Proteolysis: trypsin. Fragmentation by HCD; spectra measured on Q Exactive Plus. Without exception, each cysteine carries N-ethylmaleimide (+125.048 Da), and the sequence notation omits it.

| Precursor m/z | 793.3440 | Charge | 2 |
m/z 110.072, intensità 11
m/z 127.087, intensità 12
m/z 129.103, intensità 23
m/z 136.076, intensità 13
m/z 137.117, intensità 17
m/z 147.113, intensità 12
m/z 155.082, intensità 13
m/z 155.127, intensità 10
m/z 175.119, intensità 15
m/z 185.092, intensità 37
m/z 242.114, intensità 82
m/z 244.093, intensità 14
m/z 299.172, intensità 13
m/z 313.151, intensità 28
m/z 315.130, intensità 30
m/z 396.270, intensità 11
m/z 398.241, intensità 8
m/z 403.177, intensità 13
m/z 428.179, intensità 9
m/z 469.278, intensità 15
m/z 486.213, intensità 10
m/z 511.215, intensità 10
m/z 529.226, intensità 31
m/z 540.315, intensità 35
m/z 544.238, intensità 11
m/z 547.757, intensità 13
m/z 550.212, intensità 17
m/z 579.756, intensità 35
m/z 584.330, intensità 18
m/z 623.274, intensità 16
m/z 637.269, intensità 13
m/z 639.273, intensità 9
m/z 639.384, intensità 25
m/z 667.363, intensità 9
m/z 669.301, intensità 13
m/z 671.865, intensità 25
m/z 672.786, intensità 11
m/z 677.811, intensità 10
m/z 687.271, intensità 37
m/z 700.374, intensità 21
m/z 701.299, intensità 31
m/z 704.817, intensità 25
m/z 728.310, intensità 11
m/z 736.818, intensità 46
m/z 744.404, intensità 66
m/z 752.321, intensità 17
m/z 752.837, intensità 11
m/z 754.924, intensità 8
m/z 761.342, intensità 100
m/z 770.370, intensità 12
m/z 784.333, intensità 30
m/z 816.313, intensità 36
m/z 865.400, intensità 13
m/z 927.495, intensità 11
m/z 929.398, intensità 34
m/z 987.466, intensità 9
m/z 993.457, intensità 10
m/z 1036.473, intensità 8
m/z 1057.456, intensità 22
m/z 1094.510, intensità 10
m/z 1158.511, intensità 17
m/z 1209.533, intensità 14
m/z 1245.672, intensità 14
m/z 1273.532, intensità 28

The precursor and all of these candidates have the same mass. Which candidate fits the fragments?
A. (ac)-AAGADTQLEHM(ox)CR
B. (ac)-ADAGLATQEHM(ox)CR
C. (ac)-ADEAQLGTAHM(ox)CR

A, which is (ac)-AAGADTQLEHM(ox)CR. Count the b and y ions that match: 21 for A, 8 for B and 6 for C.

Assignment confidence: confident, 99%
What each peak is:
110.07 immonium H
175.12 y1+
185.09 b2+
242.11 b3+
244.09 int. GAD
313.15 b4+
315.13 int. AGAD
403.18 y2+
428.18 b5+
486.21 y3-CH4SO+
511.22 b6-H2O+
529.23 b6+
547.76 y8-CH4SO++
550.21 y3+
579.76 y8++
623.27 y4-CH4SO+
637.27 y9++
639.27 b7-H2O+
669.30 y11-CH4SO++
672.79 y10++
687.27 y4+
701.30 y11++
704.82 y12-CH4SO++
728.31 y12-NH3++
736.82 y12++
761.34 precursor-CH4SO++
770.37 b8+
784.33 precursor-H2O++
816.31 y5+
865.40 y6-CH4SO+
929.40 y6+
993.46 y7-CH4SO+
1036.47 b10+
1057.46 y7+
1094.51 y8-CH4SO+
1158.51 y8+
1209.53 y9-CH4SO+
1273.53 y9+